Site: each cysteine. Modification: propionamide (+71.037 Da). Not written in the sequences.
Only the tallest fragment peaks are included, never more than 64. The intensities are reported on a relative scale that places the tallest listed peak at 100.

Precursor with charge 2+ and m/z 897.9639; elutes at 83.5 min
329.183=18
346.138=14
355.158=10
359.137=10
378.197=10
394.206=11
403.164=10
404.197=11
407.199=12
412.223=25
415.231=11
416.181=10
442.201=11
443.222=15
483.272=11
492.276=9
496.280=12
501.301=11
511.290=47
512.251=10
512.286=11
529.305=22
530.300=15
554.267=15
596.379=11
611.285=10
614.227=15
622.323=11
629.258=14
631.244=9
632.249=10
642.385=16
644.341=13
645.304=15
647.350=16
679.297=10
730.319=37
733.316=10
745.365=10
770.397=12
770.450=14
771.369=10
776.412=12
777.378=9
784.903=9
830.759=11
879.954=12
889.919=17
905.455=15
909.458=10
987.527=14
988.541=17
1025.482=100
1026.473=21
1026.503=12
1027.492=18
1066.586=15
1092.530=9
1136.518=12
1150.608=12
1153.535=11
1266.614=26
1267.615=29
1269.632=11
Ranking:
1. NITTVLQPCSLFMEK [0.90]
Modifications: only the fixed ones | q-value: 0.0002 | Protein match: Intermembrane lipid transfer protein VPS13C (VPS13C, Q709C8) | Protein positions: 2169-2183 | Species: Homo sapiens | Measured neutral mass: 1793.913 Da | Order not fixed by the main ion series: N1-T3, T4-V5, P8-L11, M13-K15
Fragment assignments: b3+ at 329.183, internal PCS at 359.137, y3+ at 407.199, b4-H2O+ at 412.223, b5-H2O+ at 511.290, b5+ at 529.305, y4+ at 554.267, b6+ at 642.385, b7+ at 770.450, y8+ at 1025.482, y9-NH3+ at 1136.518, y9+ at 1153.535, y10+ at 1266.614, y10+ M+1 at 1267.615

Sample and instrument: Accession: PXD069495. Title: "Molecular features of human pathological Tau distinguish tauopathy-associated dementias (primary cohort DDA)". Species of origin: Homo sapiens. Experimental condition: material: cerebral cortex; clinical group: Alzheimer disease; extract: sarkosyl-insoluble fraction. Digest: trypsin. The experiment used timsTOF Pro as its mass spectrometer.